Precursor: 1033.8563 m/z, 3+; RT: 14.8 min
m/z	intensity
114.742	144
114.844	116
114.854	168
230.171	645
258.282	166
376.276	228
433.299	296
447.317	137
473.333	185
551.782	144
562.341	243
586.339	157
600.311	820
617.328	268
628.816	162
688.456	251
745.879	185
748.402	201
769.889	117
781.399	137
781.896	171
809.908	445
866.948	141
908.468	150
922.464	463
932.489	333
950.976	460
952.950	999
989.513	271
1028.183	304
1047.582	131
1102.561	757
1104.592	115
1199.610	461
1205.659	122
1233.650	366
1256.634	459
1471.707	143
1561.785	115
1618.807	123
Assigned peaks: -
Candidate: unknown

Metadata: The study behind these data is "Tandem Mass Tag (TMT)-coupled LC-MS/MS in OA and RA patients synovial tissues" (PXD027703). Sample source (organism): Homo sapiens. Sample details: run type: fraction series; material: synovial tissue; mixed groups: rheumatoid arthritis pools and osteoarthritis pools; extract: high pH reversed-phase peptide fraction. Protease used: trypsin. Instrument: Q Exactive, HCD.